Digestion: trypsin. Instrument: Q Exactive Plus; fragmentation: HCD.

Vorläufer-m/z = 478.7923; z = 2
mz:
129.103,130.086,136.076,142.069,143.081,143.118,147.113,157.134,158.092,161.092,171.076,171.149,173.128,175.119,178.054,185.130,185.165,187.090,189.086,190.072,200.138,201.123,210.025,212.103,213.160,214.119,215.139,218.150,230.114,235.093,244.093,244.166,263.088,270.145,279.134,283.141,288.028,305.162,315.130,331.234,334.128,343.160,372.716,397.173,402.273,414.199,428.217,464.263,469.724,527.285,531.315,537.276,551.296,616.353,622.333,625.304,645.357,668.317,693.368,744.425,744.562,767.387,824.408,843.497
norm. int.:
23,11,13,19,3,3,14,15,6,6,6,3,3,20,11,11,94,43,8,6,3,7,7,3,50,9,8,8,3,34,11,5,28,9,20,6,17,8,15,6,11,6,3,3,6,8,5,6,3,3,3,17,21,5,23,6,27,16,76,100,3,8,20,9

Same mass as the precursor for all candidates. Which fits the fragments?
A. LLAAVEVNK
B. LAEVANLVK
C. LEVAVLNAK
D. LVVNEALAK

D

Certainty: 99%
Peak assignments: y1-18 129.103; y1-17 130.086; y1 147.113; a2 185.165; y2-18 200.138; y2-17 201.123; b2 213.160; y2 218.150; internal-NEA 315.130; y3 331.234; internal-VNE 343.160; y7^2 372.716; y4 402.273; internal-VNEA 414.199; internal-NEAL 428.217; y5 531.315; y6 645.357; y7 744.425; y8 843.497
Apparently also in the isolation window: MMAASAAFR/2 at m/z 478.23, with y1 175.119; b2 263.088; b3 334.128; y4 464.263; y5 551.296; y6 622.333; y7 693.368; y8 824.408